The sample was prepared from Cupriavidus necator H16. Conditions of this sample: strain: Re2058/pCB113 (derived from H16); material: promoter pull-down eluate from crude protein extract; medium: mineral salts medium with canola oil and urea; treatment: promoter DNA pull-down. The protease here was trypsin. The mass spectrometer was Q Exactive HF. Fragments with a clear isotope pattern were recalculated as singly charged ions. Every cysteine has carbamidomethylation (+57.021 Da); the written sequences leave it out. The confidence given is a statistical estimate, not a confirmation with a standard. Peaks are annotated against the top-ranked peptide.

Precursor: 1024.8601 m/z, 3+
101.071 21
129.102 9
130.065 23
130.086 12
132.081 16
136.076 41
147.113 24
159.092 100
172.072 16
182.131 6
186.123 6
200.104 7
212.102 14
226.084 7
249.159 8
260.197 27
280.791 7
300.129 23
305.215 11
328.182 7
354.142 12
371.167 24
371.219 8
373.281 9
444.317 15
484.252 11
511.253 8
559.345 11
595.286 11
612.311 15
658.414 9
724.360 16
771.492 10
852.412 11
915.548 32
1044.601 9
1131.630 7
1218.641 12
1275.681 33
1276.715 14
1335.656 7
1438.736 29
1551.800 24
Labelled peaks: {"147.11": "y1", "260.20": "y2", "373.28": "y3", "444.32": "y4", "559.35": "y5", "658.41": "y6", "771.49": "y7", "915.55": "y9", "1044.60": "y10", "1131.63": "y11", "1218.64": "y12", "1275.68": "y13", "1438.74": "y14", "172.07": "b2", "300.13": "b3", "371.17": "b4", "484.25": "b5", "612.31": "b7", "1335.66": "b14", "129.10": "y1-H2O", "130.09": "y1-NH3", "354.14": "b4-NH3", "595.29": "b7-NH3", "200.10": "internal QA", "212.10": "internal PN", "511.25": "internal PNLAD", "101.07": "imm. Q", "136.08": "imm. Y", "159.09": "imm. W"}
Peptide call: GNQALGAPNLADNVWLYGSSEGSIVDAILK
Reliability: confident
Mods: none | Calculated monoisotopic mass: 3071.5564 Da | Backbone bonds with an ion: 19 of 29 | Protein match: Cbb3-type cytochrome c oxidase subunit (ccoP, Q0K9A9) | Protein's organism: Cupriavidus necator | Measured neutral mass: 3071.558 Da